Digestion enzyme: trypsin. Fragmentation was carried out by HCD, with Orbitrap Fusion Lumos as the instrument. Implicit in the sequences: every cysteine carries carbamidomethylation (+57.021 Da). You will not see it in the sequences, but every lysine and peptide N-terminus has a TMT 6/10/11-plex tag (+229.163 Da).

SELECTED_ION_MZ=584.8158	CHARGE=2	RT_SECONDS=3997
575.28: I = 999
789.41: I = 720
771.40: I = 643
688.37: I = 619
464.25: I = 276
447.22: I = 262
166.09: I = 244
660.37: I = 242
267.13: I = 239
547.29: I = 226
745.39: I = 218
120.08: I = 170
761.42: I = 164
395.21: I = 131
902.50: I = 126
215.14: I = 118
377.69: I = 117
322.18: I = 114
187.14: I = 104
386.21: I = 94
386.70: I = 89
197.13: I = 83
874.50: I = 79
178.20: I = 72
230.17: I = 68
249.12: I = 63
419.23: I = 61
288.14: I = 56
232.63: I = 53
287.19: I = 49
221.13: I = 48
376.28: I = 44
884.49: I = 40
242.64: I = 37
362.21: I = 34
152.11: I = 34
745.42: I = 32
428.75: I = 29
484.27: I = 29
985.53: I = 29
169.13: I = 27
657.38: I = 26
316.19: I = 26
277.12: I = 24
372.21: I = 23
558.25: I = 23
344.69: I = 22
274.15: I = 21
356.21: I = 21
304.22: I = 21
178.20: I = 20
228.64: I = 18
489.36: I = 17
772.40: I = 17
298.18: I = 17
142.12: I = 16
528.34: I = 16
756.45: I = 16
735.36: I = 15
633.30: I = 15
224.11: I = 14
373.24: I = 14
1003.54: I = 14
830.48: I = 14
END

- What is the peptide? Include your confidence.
  GCQLTLTF
ID confidence: firm, 99%

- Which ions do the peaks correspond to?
  120.08 → immonium F
166.09 → y(1)
187.14 → internal LT-CO
197.13 → internal LT-H2O
215.14 → internal LT
230.17 → intact tag
249.12 → y(2)-H2O
267.13 → y(2)
287.19 → b(1)
298.18 → internal TLT-H2O
316.19 → internal TLT
362.21 → y(3)-H2O
419.23 → a(2)
447.22 → b(2)
547.29 → a(3)
558.25 → b(3)-NH3
575.28 → b(3)
660.37 → a(4)
688.37 → b(4)
761.42 → a(5)
771.40 → b(5)-H2O
789.41 → b(5)
874.50 → a(6)
884.49 → b(6)-H2O
902.50 → b(6)
985.53 → b(7)-H2O
1003.54 → b(7)

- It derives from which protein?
  Kynureninase (Kynu, Q9CXF0), residues 400 to 407.

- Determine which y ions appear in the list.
  y1 and y2.